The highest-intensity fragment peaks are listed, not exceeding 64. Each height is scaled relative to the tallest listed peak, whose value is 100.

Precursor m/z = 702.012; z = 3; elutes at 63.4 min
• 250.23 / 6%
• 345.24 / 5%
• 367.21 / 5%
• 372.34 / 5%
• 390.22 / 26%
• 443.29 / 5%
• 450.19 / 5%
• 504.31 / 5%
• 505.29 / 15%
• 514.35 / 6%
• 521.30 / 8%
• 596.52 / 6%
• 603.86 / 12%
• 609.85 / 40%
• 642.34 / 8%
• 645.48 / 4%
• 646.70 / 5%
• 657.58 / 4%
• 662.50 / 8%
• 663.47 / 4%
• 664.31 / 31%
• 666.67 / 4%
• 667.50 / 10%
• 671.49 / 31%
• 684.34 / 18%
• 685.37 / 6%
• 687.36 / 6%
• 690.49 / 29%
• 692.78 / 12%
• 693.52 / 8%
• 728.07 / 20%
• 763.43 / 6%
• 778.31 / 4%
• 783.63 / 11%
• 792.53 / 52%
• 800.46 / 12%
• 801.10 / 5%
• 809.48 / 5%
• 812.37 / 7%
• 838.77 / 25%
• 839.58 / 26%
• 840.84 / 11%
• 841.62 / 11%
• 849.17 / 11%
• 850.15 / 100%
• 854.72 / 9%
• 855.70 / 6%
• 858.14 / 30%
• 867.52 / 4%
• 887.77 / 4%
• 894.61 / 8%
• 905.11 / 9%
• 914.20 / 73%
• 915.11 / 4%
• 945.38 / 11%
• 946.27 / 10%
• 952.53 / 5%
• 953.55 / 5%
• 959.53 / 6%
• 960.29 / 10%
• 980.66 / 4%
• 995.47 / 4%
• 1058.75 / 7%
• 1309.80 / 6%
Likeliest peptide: NYKDELPRFELGHN(deam)GASR 0.99
Calculated mass: 2103.0134 Da
Explained intensity: 61%
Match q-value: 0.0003
Taxon: Staphylococcus aureus
Stretches of unproven order: P7-E10, L11-G12, G15-R18
Marked peaks: 850.15 is y15^2, 914.20 is y16^2, 792.53 is y14^2, 609.85 is y16^3, 664.31 is y17^3, 671.49 is y12^2, 858.14 is b14^2, 390.22 is y4, 728.07 is y13^2, 505.29 is y5, 603.86 is y16-H2O^3, 800.46 is b13^2, 783.63 is y14-H2O^2, 840.84 is y15-H2O^2, 905.11 is y16-H2O^2, 642.34 is y6, 521.30 is b4, 812.37 is y8, 250.23 is a2, 763.43 is b6, 504.31 is b4-NH3, 372.34 is y4-H2O, 995.47 is y17^2

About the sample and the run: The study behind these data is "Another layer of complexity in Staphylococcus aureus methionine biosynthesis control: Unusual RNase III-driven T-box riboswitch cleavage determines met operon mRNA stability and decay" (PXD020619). Species: Staphylococcus aureus subsp. aureus str. Newman. Experimental condition: strain: Newman; material: cells; medium: chemically defined medium without methionine; treatment: methionine addition after methionine deprivation; dose: 10 mM methionine; time: 240 min after methionine addition; method: Orbitrap Elite, label-free. The peptides come from proteins digested with trypsin. The method of fragmentation was CID. Fragments were measured at unit resolution, so match them within 0.5 m/z.